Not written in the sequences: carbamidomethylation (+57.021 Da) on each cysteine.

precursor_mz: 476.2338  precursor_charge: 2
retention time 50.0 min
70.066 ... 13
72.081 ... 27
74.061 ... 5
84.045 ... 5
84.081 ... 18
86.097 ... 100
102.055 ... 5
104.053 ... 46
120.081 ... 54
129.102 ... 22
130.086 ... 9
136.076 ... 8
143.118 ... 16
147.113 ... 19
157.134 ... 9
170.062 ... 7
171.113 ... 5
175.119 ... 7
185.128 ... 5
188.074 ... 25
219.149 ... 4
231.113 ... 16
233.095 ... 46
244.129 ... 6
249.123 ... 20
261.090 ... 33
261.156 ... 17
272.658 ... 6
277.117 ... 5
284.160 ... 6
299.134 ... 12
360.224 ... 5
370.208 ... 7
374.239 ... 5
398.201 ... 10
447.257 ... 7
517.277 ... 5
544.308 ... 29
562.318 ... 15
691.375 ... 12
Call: MEFPSNVK
Chance of being right: 0.95
Mods: none
Formula: C42H66N10O13S
Calculated monoisotopic mass: 950.4532 Da
Neutral mass: 950.453 Da
Identified fragments:
y1: 147.113
y3: 360.224
y4: 447.257
y5: 544.308
y5 2+: 272.658
y6: 691.375
b2: 261.090
y1-H2O: 129.102
y1-NH3: 130.086
a2: 233.095
internal EF-CO: 249.123
internal EF: 277.117
internal PSN: 299.134
internal PSNV: 398.201
imm. P: 70.066
imm. V: 72.081
imm. E-H2O: 84.045
imm. K-NH3: 84.081
imm. E: 102.055
imm. M: 104.053
imm. F: 120.081

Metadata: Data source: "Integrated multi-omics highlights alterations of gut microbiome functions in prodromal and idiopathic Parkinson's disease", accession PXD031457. Fecal proteins reduced (DTT), alkylated (iodoacetamide), SP3 bead clean-up, trypsin digestion, two peptide elution fractions; nanoLC on Acclaim PepMap C18 coupled via TriVersa NanoMate to Q Exactive HF, full MS 350-1550 m/z at 120,000 resolution, label-free. Recorded for this sample: organism: human gut metagenome; material: feces. Proteins were proteolysed with trypsin. The spectra were recorded on Q Exactive HF.